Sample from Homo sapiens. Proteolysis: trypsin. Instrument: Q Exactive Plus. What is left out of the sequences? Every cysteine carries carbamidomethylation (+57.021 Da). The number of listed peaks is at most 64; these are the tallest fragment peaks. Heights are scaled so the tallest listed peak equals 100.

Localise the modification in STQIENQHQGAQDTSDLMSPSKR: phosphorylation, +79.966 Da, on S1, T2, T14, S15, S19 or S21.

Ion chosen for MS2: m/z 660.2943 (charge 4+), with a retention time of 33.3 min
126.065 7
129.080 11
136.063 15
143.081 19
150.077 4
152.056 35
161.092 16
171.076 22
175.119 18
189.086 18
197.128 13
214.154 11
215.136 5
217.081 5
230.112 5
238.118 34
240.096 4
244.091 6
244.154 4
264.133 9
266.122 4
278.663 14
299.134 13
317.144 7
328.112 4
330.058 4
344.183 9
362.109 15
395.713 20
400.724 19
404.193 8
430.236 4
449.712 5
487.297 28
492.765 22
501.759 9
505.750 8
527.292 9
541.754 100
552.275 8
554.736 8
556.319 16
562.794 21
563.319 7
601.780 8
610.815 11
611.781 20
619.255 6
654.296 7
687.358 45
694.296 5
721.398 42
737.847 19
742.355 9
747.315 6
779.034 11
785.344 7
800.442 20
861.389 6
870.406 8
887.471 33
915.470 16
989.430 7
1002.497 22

The site is S19, and the peptide is written STQIENQHQGAQDTSDLMS(ph)PSKR. y(4)++ at 244.154 and y(4) at 487.297 can be matched with the modification on S19, but not with it on S21. Checked against y(7)++ at 449.712, y(5) at 654.296 and y(6) at 785.344: S19 fits, no fit for S15. y(7)++ at 449.712, y(5) at 654.296 and y(6) at 785.344: consistent with S19, not with T14.

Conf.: 0.99
Assigned peaks:
mz,ion
161.092,a(2)
171.076,b(2)-H2O
175.119,y(1)
189.086,b(2)
244.154,y(4)++
278.663,y(5)-H3PO4++
299.134,b(3)-H2O
317.144,b(3)
344.183,y(6)-H3PO4++
400.724,y(7)-H3PO4++
430.236,b(4)
449.712,y(7)++
487.297,y(4)
501.759,y(9)-H3PO4++
552.275,y(10)-H3PO4++
556.319,y(5)-H3PO4
654.296,y(5)
687.358,y(6)-H3PO4
737.847,y(14)-H3PO4++
785.344,y(6)
800.442,y(7)-H3PO4
870.406,y(16)-H3PO4++
915.470,y(8)-H3PO4
1002.497,y(9)-H3PO4